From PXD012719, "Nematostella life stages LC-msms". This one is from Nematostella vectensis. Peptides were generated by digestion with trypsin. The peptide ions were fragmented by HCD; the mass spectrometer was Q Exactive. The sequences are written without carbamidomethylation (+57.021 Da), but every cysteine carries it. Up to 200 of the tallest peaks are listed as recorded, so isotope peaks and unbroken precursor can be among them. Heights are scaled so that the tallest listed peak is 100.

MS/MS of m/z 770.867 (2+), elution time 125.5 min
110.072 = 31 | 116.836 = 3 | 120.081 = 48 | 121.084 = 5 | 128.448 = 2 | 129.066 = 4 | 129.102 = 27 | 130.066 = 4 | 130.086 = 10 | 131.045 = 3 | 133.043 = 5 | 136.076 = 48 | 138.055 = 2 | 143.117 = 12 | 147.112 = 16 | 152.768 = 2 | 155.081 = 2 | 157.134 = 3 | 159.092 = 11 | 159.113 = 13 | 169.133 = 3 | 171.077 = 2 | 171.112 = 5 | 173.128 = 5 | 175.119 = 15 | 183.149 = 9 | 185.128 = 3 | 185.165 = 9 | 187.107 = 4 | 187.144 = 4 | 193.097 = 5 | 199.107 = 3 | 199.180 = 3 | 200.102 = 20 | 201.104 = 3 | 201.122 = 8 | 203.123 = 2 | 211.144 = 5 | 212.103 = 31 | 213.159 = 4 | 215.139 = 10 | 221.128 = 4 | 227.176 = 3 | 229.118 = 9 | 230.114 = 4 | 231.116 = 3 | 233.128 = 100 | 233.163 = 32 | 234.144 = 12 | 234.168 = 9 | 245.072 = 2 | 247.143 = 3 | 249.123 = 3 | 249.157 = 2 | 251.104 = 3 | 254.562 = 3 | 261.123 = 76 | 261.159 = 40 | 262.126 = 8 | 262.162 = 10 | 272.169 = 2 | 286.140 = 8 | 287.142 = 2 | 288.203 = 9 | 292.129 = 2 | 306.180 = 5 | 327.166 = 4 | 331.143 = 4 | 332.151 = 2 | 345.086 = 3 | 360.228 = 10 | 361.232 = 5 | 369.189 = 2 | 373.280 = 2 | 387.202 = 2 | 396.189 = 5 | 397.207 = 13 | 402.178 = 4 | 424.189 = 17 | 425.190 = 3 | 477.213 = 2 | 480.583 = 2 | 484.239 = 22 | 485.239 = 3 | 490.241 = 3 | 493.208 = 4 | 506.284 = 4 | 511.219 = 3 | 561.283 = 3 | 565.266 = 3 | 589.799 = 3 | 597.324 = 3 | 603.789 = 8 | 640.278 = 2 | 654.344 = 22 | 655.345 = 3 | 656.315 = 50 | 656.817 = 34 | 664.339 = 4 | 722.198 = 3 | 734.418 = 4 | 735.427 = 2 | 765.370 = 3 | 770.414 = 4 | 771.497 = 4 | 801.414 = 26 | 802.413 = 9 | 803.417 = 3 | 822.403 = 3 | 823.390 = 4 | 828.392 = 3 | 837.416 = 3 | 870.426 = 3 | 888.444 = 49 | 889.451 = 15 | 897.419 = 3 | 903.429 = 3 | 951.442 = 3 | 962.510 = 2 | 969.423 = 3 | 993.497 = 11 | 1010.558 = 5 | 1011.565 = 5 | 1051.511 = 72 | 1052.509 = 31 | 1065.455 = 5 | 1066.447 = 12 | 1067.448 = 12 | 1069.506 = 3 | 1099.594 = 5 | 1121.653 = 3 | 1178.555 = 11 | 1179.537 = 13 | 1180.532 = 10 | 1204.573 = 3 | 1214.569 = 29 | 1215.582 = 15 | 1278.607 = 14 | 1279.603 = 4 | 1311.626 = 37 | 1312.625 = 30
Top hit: [Carbamyl]-SVPYYSFGLSYSK
Match probability: 0.85
Chemical formula: C73H101N15O22; Theoretical neutral mass: 1539.7246 Da; Species: Nematostella vectensis
Peak identities:
| m/z | ion |
|---|---|
| 120.081 | imm. F |
| 121.084 | imm. F 13C |
| 129.102 | y1-H2O |
| 130.086 | y1-NH3 |
| 131.045 | b1 |
| 136.076 | imm. Y |
| 143.117 | int. GL-CO |
| 147.112 | y1 |
| 171.112 | int. GL |
| 173.128 | int. LS-CO |
| 201.122 | int. LS |
| 212.103 | b2-H2O |
| 230.114 | b2 |
| 233.128 | int. PY-CO |
| 234.144 | y2 |
| 251.104 | int. YS |
| 261.123 | int. PY |
| 262.126 | int. PY 13C |
| 292.129 | int. SFG |
| 327.166 | b3 |
| 397.207 | y3 |
| 424.189 | int. PYY |
| 425.190 | int. PYY 13C |
| 484.239 | y4 |
| 485.239 | y4 13C |
| 511.219 | int. PYYS |
| 597.324 | y5 |
| 654.344 | y6 |
| 655.345 | y6 13C |
| 656.315 | y11++ |
| 656.817 | y11++ 13C |
| 801.414 | y7 |
| 802.413 | y7 13C |
| 803.417 | y7 13C2 |
| 870.426 | y8-H2O |
| 888.444 | y8 |
| 889.451 | y8 13C |
| 1051.511 | y9 |
| 1052.509 | y9 13C |
| 1214.569 | y10 |
| 1215.582 | y10 13C |
| 1311.626 | y11 |
| 1312.625 | y11 13C |